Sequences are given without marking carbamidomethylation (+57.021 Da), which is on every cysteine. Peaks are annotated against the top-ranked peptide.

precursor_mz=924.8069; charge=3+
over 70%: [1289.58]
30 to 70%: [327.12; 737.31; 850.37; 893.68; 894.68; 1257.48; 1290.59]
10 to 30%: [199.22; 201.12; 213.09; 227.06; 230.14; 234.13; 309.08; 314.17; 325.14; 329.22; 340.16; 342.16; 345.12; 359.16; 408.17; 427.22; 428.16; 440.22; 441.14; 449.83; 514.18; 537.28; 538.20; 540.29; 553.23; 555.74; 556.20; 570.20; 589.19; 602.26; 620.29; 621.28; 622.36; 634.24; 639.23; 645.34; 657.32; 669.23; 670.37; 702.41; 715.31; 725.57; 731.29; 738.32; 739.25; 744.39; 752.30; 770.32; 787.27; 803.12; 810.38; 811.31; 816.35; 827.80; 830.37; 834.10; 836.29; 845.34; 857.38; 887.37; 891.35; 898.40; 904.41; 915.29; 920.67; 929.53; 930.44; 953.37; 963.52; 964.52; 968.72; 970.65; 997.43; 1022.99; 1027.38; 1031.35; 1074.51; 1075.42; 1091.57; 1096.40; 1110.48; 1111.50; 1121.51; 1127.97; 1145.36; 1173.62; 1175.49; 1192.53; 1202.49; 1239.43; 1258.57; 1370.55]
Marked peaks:
y2 +SK	234.13
y4 +SS	408.17
y5 +E	537.28
y7 +SL	737.31
y8 +I	850.37
y9 +L	963.52
y10 +Q	1091.57
y11 +T	1192.53
y12 +P	1289.58
y12++	645.34
b5	540.29
b6 +E	669.23
b7 +T	770.32
b8 +Q	898.40
b9 +E	1027.38
b11 +TE	1257.48
b12 +L	1370.55
y10-NH3	1074.51
b7-H2O	752.30
b10-H2O	1110.48
b11-H2O	1239.43
y7 13C	738.32
y9 13C	964.52
b10-H2O 13C	1111.50
b11 13C	1258.57
y12 13C	1290.59
Sequences that fit:
1) IPDDVETQETELLPTQLISLESSSK 99%
Theoretical neutral mass: 2771.3964 Da
Precursor error: +0.9 ppm
Intensity explained: 35%
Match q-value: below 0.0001
Organism: Trichodesmium erythraeum
Measured neutral mass: 2771.399 Da
Residues whose order the peaks leave open: I1-V5, T10-E11, S19-L20, S24-K25

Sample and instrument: Species sampled: Trichodesmium erythraeum IMS101. Recorded for this sample: strain: IMS101. Cleaved with trypsin. Spectra from Orbitrap Fusion. MS2 resolution: low (0.5 m/z tolerance).